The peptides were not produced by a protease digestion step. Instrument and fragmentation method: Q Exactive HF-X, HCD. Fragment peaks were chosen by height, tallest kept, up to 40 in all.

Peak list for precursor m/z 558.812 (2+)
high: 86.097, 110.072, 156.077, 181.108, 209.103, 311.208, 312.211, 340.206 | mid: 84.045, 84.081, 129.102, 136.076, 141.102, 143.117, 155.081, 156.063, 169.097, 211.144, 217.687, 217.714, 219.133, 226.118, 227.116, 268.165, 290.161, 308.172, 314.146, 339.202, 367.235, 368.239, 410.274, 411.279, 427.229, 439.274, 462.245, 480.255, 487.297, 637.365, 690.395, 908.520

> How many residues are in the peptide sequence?
It contains 11 residues.

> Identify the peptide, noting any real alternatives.
HAVATPIISAH
Certainty: near certain

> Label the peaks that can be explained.
110.072	imm H
156.077	y1
209.103	b2
86.097	imm L/I
181.108	a2
290.161	b3-H2O
227.116	y2
314.146	y3
308.172	b3
480.255	b5
637.365	y6
427.229	y4
690.395	b7
908.520	y9
211.144	internal PI
462.245	b5-H2O

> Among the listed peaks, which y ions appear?
y1, y2, y3, y4, y6 and y9.

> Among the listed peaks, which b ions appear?
b2, b3, b5 and b7.

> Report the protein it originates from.
Cuticle protein 16.5 (HERILL_LOCUS4015, A0A7R8YSQ4), residues 106 to 116; the same sequence is also encoded elsewhere (other genes: 1).

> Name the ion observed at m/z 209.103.
At m/z 209.103 the ion is b2, which denotes the first 2 residues (HA), charge 1+.